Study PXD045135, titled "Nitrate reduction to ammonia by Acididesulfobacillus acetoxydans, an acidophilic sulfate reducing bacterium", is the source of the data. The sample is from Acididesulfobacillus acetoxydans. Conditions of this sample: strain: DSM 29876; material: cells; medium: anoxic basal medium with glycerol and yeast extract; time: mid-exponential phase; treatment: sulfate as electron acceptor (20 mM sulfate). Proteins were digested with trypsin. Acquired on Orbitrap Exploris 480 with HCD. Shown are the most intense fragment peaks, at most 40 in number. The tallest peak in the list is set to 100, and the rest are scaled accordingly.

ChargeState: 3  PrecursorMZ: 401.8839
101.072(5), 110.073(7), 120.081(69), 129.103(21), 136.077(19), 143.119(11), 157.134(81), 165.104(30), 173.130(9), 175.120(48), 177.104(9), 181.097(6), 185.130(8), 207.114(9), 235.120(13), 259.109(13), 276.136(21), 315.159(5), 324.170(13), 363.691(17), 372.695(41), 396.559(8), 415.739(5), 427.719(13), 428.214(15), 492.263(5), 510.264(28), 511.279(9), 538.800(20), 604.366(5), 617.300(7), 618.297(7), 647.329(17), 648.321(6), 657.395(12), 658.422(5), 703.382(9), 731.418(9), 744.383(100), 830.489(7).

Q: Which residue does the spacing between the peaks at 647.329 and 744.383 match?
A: A gap of 97.054 fits proline (P), residue mass 97.053.

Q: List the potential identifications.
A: AIFQPHTFSR
Confidence: confident

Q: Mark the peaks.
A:
  175.12 y1 +R
  647.33 y5
  324.17 y5++
  744.38 y6 +P
  372.70 y6++
  185.13 b2 +AI
  492.26 y4-H2O
  363.69 y6-H2O++
  427.72 y7-H2O++
  428.21 y7-NH3++
  157.13 a2
  235.12 internal PH
  276.14 internal FQ
  101.07 immonium Q
  110.07 immonium H
  120.08 immonium F